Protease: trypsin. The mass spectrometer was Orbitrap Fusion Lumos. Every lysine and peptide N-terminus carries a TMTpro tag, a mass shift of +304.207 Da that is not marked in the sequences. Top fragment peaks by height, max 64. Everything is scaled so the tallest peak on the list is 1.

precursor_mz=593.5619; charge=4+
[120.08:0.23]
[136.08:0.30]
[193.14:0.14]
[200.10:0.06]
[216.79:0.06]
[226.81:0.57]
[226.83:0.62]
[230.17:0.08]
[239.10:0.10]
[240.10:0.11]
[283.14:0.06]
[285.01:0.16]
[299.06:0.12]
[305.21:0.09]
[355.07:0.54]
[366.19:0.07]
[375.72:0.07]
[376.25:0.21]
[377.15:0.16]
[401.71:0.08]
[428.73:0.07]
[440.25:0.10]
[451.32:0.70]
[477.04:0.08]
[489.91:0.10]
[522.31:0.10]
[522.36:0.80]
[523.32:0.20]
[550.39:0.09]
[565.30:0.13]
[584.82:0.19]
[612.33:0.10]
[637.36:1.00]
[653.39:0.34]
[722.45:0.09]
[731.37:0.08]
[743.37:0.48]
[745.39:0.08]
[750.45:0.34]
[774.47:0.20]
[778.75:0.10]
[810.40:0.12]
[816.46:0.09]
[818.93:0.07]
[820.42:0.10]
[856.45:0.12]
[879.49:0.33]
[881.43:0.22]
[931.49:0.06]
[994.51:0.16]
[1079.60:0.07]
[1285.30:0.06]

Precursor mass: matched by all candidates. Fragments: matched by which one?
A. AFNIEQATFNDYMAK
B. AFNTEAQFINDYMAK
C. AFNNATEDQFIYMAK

Choose A, AFNIEQATFNDYMAK.

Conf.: secure
Ion assignments:
120.08: imm. F
136.08: imm. Y
200.10: int QA
305.21: tag ion
376.25: b1
377.15: int FND
451.32: y1
522.36: y2
523.32: b2
637.36: b3
653.39: y3
722.45: a4
750.45: b4
816.46: y4
879.49: b5
931.49: y5